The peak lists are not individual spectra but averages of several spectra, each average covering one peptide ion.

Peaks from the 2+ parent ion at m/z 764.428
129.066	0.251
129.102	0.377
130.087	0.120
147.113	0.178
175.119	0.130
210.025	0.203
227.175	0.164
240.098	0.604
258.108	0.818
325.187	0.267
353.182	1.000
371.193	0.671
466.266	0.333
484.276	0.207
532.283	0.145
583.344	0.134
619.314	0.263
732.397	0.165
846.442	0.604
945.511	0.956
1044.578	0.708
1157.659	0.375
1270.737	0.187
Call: EQLLVVNLSGRGDK - very high, 99%
Elemental formula: C65H114N20O22
Calculated monoisotopic mass: 1526.8417 Da
Explained intensity: 90%
Cleavages seen: 9 of 13
Protein match: Tryptophan synthase beta chain (trpB, P0A879)
Protein's organism: Escherichia coli
Order taken from the database: E1-Q2, G10-D13
Explained peaks:
129.102	y(1)-H2O
130.087	y(1)-NH3
147.113	y(1)
227.175	internal LL
240.098	b(2)-H2O
258.108	b(2)
353.182	b(3)-H2O
371.193	b(3)
466.266	b(4)-H2O
484.276	b(4)
532.283	y(5)
583.344	b(5)
619.314	y(6)
732.397	y(7)
846.442	y(8)
945.511	y(9)
1044.578	y(10)
1157.659	y(11)
1270.737	y(12)

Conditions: The material is from Escherichia coli. Tandem mass spectra were obtained by HCD.